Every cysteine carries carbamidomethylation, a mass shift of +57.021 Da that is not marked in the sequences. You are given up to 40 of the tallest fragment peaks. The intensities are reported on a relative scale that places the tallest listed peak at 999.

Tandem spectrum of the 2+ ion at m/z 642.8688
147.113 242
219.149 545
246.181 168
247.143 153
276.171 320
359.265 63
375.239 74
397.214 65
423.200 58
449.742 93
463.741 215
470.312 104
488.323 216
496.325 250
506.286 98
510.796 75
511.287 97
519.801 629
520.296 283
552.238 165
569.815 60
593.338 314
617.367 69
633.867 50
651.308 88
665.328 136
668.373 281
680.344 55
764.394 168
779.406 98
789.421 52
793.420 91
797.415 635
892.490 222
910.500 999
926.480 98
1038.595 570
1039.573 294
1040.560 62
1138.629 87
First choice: VFKLEGDHLVK [near certain]
PTMs: none
Calculated monoisotopic mass: 1283.7238 Da
Mass error: -0.6 ppm
Intensity explained: 81%
Bonds covered: 9 of 10
Protein match: Secretory-abundant heat soluble protein 2 (SAHS2, J7MAN2)
Location: 147-157
Organism: Ramazzottius varieornatus
Termini: one end was not made by the enzyme
Residues whose order the peaks leave open: G6-D7
Annotated peaks:
- 147.113: y1
- 219.149: a2
- 246.181: y2
- 247.143: b2
- 276.171: int(FK)
- 359.265: y3
- 375.239: b3
- 423.200: int(GDHL)
- 463.741: b8²⁺
- 470.312: b4-H2O
- 488.323: b4
- 496.325: y4
- 510.796: y9-H2O²⁺
- 511.287: y9-NH3²⁺
- 519.801: y9²⁺
- 569.815: b10²⁺
- 593.338: y10²⁺
- 617.367: b5
- 633.867: precursor-H2O²⁺
- 668.373: y6
- 779.406: y7-H2O
- 789.421: b7
- 797.415: y7
- 892.490: y8-H2O
- 910.500: y8
- 926.480: b8
- 1038.595: y9
- 1138.629: b10

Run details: Species in the dataset: Ramazzottius varieornatus and Hypsibius exemplaris. Sample details: material: storage cells; treatment: starved 48 h. Cleaved with trypsin. MS instrument: Orbitrap Exploris 480 | fragmentation: HCD.